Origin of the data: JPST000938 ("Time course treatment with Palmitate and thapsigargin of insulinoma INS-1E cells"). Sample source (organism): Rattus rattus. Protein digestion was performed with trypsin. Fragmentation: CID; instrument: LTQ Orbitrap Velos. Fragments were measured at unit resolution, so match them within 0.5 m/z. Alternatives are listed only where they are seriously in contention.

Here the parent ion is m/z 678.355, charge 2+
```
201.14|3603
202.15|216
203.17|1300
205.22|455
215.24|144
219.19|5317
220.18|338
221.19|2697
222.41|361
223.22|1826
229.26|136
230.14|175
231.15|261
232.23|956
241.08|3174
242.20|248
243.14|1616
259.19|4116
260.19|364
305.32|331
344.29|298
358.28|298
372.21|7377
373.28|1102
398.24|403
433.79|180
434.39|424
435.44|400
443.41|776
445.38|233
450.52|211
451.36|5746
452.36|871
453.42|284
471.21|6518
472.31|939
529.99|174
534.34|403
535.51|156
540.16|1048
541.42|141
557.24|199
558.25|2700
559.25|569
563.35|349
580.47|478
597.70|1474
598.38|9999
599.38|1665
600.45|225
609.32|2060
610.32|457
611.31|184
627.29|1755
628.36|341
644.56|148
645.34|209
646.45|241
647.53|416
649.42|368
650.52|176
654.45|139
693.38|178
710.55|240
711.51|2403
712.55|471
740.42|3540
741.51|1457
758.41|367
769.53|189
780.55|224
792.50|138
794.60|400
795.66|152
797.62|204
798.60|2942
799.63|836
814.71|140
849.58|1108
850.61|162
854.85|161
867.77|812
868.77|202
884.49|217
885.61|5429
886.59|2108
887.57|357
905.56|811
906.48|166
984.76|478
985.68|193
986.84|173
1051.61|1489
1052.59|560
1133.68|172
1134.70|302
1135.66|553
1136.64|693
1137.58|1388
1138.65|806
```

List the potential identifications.
1. [+42.0106]-AEEVSSLM[+15.9949]K[+304.2054]	0.99

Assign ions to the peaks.
mz,ion
598.38,y(2)
372.21,b(3)
471.21,b(4)
451.36,y(1)
885.61,y(5)
740.42,b(7)-H2O
798.60,y(4)
558.25,b(5)
711.51,y(3)
886.59,y(5) 13C
627.29,b(6)-H2O
599.38,y(2) 13C
243.14,b(2)
741.51,b(7)-H2O 13C
373.28,b(3) 13C
472.31,b(4) 13C
452.36,y(1) 13C
799.63,y(4) 13C
905.56,b(8)
559.25,b(5) 13C
580.47,y(2)-H2O
712.55,y(3) 13C
758.41,b(7)
628.36,b(6)-H2O 13C
344.29,a(3)
780.55,y(4)-H2O
645.34,b(6)
906.48,b(8) 13C

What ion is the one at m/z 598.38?
m/z 598.38 = y(2); the last 2 residues (MK), charge 1+.

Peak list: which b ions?
b2, b3, b4, b5, b6, b7 and b8.